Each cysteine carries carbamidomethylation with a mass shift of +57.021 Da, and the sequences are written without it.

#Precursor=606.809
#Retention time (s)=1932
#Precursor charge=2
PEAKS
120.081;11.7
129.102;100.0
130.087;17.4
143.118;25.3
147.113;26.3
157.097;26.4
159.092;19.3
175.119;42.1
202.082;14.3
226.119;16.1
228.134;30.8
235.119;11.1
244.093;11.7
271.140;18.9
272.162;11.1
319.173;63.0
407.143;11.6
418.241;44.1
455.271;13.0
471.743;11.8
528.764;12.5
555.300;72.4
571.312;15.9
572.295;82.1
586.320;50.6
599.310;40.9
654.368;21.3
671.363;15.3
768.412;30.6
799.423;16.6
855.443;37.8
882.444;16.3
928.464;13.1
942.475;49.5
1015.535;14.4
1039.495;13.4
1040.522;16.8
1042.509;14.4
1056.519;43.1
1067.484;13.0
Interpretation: (+43.01)-INSSNVHVGSR [0.99]
Modified residues: carbamylation on the N-terminus; Intensity explained: 54%; Bond coverage: 9 of 10; Source protein: Zinc finger protein 638 (ZNF638, Q14966); Neutral mass: 1211.603 Da; Order not shown by the fragments: G9-S10
Assignments: a1+ 129.102, b1+ 157.097, y1+ 175.119, int NS 202.082, b2+ 271.140, y3+ 319.173, y4+ 418.241, y9++ 471.743, y10++ 528.764, y5+ 555.300, y6+ 654.368, y7+ 768.412, y8+ 855.443, y9+ 942.475, y10-NH3+ 1039.495, y10+ 1056.519

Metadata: The sample is from Homo sapiens. Conditions of this sample: clinical group: histologically normal; time: adult; material: monocytes; extract: basic reversed-phase peptide fractionation; method: basic reversed-phase fractionation, LTQ Orbitrap Elite; fraction: 22. Fragmentation was carried out by HCD.